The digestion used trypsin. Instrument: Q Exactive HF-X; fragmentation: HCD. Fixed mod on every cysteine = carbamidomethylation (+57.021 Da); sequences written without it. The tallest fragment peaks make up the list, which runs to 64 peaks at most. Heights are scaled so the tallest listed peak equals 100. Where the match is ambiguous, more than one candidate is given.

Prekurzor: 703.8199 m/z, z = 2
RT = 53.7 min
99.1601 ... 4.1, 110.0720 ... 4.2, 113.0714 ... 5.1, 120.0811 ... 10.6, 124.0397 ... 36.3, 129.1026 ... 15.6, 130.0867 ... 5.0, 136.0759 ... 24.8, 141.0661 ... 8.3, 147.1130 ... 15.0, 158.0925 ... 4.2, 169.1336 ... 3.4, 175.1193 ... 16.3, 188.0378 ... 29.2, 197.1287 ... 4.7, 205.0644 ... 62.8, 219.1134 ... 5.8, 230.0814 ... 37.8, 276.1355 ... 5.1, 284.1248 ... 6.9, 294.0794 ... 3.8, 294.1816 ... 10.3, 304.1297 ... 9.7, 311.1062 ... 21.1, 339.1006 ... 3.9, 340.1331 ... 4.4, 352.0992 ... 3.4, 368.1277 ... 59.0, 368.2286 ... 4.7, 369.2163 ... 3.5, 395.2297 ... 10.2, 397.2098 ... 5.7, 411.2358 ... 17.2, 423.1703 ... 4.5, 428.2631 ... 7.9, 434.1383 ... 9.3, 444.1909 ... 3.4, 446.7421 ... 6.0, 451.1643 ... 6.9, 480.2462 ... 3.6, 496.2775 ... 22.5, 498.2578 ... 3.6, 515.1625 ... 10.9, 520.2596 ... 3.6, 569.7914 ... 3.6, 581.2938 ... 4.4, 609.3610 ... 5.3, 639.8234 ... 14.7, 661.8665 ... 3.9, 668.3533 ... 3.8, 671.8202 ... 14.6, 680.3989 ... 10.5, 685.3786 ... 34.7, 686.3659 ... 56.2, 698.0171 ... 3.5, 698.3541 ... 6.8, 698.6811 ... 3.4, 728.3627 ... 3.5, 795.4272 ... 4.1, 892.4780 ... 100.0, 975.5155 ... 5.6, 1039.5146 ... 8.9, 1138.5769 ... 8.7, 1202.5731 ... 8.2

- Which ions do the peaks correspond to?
  - y1 +K, 147.1130
- y2 +F, 294.1816
- y3 +T, 395.2297
- y4 +T, 496.2775
- y5 +I, 609.3610
- y6 +A, 680.3989
- y7 +D, 795.4272
- y8 +P, 892.4780
- y8++, 446.7421
- y9 +M(+15.99), 1039.5146
- y9++, 520.2596
- y10 +Y, 1202.5731
- b2 +GM(+15.99), 205.0644
- b3 +Y, 368.1277
- b4 +M(+15.99), 515.1625
- y1-H2O, 129.1026
- y1-NH3, 130.0867
- y9-CH4SO, 975.5155
- y10-CH4SO, 1138.5769
- b2-CH4SO, 141.0661
- b3-CH4SO, 304.1297
- b4-CH4SO, 451.1643
- a3, 340.1331
- parent-CH4SO++, 671.8202
- PDA internal, 284.1248
- M(+15.99)Y internal, 311.1062
- PDAI internal, 397.2098
- PDAIT internal, 498.2578
- immonium F, 120.0811
- immonium Y, 136.0759

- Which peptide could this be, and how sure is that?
    GM(+15.99)YM(+15.99)PDAITTFK: 99%

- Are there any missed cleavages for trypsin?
  There are none.

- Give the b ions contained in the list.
  b2, b3 and b4.

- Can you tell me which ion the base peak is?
  At m/z 892.4780: y8, corresponding to the last 8 residues (PDAITTFK), charge 1+.

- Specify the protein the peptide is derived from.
  Alkaline phosphatase (Esi_0016_0048, D7FLI4), residues 272 to 283.